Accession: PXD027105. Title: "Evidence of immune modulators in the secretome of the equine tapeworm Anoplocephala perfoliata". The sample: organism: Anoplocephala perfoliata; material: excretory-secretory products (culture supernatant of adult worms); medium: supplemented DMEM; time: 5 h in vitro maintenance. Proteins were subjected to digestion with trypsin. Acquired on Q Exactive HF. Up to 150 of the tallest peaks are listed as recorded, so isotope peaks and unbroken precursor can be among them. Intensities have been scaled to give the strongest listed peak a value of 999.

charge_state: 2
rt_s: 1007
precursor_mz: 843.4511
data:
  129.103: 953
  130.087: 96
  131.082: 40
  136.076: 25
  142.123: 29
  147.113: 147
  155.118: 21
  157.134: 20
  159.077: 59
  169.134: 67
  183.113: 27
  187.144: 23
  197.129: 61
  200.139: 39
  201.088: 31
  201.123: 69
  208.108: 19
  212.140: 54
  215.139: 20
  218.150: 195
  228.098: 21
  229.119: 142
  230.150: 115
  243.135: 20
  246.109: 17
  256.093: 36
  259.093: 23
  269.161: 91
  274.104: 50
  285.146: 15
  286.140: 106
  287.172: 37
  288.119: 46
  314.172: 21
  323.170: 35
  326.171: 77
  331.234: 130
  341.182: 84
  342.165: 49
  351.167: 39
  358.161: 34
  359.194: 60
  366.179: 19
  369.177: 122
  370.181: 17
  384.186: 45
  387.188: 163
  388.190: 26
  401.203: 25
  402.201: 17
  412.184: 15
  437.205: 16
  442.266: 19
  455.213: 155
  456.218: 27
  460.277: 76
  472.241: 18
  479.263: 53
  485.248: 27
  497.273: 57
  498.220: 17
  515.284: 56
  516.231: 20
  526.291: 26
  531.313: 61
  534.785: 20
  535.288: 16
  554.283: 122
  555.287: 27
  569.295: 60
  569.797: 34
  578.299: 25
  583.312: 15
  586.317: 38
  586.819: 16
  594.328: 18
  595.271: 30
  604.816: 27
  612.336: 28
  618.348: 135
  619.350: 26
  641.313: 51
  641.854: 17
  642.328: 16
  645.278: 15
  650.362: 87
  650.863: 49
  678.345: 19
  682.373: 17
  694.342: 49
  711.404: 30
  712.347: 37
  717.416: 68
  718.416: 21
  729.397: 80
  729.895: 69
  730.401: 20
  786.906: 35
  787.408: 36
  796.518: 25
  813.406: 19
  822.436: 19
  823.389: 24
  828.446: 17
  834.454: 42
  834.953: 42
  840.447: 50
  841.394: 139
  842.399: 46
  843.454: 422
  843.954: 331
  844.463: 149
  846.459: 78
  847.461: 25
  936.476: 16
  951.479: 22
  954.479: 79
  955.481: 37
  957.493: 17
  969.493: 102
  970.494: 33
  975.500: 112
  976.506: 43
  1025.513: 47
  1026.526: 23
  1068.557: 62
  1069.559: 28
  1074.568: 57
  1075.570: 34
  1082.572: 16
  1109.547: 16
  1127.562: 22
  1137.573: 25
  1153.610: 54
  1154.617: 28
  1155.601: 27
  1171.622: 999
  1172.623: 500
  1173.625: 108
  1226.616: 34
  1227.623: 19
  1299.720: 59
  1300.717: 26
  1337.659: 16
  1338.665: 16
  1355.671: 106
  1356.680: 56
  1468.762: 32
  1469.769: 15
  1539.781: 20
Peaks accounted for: {"147.113": "y1", "218.150": "y2", "331.234": "y3", "460.277": "y4", "531.313": "y5", "618.348": "y6", "717.416": "y7", "846.459": "y8", "975.500": "y9", "1074.568": "y10", "1171.622": "y11", "586.317": "y11 2+", "1299.720": "y12", "650.362": "y12 2+", "729.397": "y14 2+", "786.906": "y15 2+", "229.119": "b2", "286.140": "b3", "387.188": "b4", "515.284": "b5", "612.336": "b6", "711.404": "b7", "840.447": "b8", "969.493": "b9", "485.248": "b9 2+", "1068.557": "b10", "534.785": "b10 2+", "1155.601": "b11", "578.299": "b11 2+", "1355.671": "b13", "678.345": "b13 2+", "1468.762": "b14", "1539.781": "b15", "129.103": "y1-H2O", "130.087": "y1-NH3", "200.139": "y2-H2O", "442.266": "y4-H2O", "828.446": "y8-H2O", "957.493": "y9-H2O", "1153.610": "y11-H2O", "641.854": "y12-NH3 2+", "369.177": "b4-H2O", "497.273": "b5-H2O", "594.328": "b6-H2O", "822.436": "b8-H2O", "951.479": "b9-H2O", "1137.573": "b11-H2O", "569.295": "b11-H2O 2+", "604.816": "b12-H2O 2+", "1337.659": "b13-H2O", "201.123": "a2", "359.194": "a4", "834.454": "p-H2O 2+", "843.454": "p 2+", "131.082": "int(GT-CO)", "159.077": "int(GT)", "169.134": "int(PV-CO)", "197.129": "int(PV)", "201.088": "int(AE)", "212.140": "int(TK-H2O)", "215.139": "int(EL-CO)", "230.150": "int(TK)", "243.135": "int(EL)", "256.093": "int(DGT-H2O)", "259.093": "int(EE)", "269.161": "int(GTK-H2O)", "274.104": "int(DGT)", "287.172": "int(GTK)", "288.119": "int(SAE)", "314.172": "int(AEL)", "326.171": "int(PVE)", "358.161": "int(VEE)", "401.203": "int(SAEL)", "402.201": "int(DGTK)", "455.213": "int(PVEE)", "554.283": "int(PVEEV)", "641.313": "int(PVEEVS)", "370.181": "b4-H2O isotope", "388.190": "b4 isotope", "456.218": "int(PVEE) isotope", "535.288": "b10 2+ isotope", "555.287": "int(PVEEV) isotope", "569.797": "b11-H2O 2+ isotope", "586.819": "y11 2+ isotope", "619.350": "y6 isotope", "650.863": "y12 2+ isotope", "718.416": "y7 isotope", "729.895": "y14 2+ isotope", "730.401": "y14 2+ 2nd isotope", "787.408": "y15 2+ isotope", "834.953": "p-H2O 2+ isotope", "843.954": "p 2+ isotope", "847.461": "y8 isotope", "970.494": "b9 isotope", "976.506": "y9 isotope", "1069.559": "b10 isotope", "1075.570": "y10 isotope", "1154.617": "y11-H2O isotope", "1172.623": "y11 isotope", "1173.625": "y11 2nd isotope", "1300.717": "y12 isotope", "1338.665": "b13-H2O isotope", "1356.680": "b13 isotope", "1469.769": "b14 isotope"}
Rank 1: LDGTKPVEEVSAELAK
Posterior probability: 0.99
Could also be: none close
Chemical formula: C73H124N18O27
Calculated mass: 1684.8883 Da
Error: -0.4 ppm
Matched intensity: 85%
Backbone bonds with an ion: 15 of 15
Order not shown by the fragments: none